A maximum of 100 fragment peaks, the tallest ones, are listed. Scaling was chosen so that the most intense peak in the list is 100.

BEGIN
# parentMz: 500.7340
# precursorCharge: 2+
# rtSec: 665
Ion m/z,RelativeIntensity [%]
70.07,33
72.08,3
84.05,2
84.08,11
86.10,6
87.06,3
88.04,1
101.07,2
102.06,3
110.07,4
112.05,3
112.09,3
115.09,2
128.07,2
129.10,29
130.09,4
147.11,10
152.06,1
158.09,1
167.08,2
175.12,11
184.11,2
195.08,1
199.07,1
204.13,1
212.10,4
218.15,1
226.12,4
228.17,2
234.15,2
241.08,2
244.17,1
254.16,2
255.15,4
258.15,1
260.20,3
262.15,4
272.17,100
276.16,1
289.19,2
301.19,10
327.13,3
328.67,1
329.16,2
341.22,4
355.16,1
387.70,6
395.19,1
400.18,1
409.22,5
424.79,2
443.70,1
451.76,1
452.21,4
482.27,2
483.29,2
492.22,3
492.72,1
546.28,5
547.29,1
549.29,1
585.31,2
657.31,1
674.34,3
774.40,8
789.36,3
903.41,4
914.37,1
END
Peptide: PNDQHFSR 99%
Modifications: none
Molecular formula: C42H61N15O14
Theoretical neutral mass: 999.4522 Da
Protein's organism: Homo sapiens
Observed mass: 999.453 Da
Matched peaks: immonium P (70.07), immonium Q-NH3 (84.05), immonium N (87.06), immonium D (88.04), immonium Q (101.07), immonium H (110.07), immonium R-NH3 (112.09), y1-NH3 (158.09), y1 (175.12), a2 (184.11), b2-NH3 (195.08), b2 (212.10), y2 (262.15), b3 (327.13), y5-H2O++ (328.67), y5-NH3++ (329.16), y6++ (395.19), y3 (409.22), y7-NH3++ (443.70), y7++ (452.21), parent-NH3++ (492.22), y4 (546.28), y5-NH3 (657.31), y5 (674.34), y6 (789.36), y7 (903.41)

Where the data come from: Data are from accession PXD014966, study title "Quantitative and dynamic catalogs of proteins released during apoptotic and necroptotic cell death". organism=Homo sapiens. Urea denaturation and sonication, DTT reduction, iodoacetamide alkylation, LysC/trypsin overnight digestion, C18 StageTip cleanup; label-free LC-MS/MS on Orbitrap instruments. Experimental condition: time: 3 h; method: label-free. Protease: trypsin. Precursors were fragmented using HCD.